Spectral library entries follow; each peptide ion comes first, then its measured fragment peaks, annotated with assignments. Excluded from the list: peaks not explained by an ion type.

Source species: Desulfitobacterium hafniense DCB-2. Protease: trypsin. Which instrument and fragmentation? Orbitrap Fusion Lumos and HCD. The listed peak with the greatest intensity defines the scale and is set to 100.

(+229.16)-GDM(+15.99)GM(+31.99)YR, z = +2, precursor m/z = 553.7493
(112.088 1) R-NH3 immonium
(136.077 9) Y immonium
(158.094 4) y1-NH3
(175.121 8) y1
(230.172 5) whole tag
(287.194 1) b1
(321.159 6) y2-NH3
(338.185 1) y2
(374.227 15) a2
(402.222 11) b2
(485.260 1) b3-CH4SO
(521.750 100) precursor-CH4SO++
(542.282 9) b4-CH4SO
(558.239 6) y4
(606.281 3) b4
(641.277 20) y5-CH4SO
(705.314 12) b5-CH4SO
(756.305 2) y6-CH4SO
(769.312 2) b5
(868.377 2) b6-CH4SO
Conf.: probable

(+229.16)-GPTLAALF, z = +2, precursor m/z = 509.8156
(120.082 16) F immonium
(157.135 5) int LA-CO
(166.088 14) y1
(185.130 2) int LA
(230.172 5) whole tag
(279.173 6) y2
(287.194 7) b1
(457.302 5) a3
(467.286 10) b3-H2O
(485.297 27) b3
(570.386 18) a4
(580.371 4) b4-H2O
(598.381 83) b4
(641.424 14) a5
(669.419 100) b5
(712.462 16) a6
(740.457 53) b6
(825.547 1) a7
(853.541 2) b7
Conf.: confident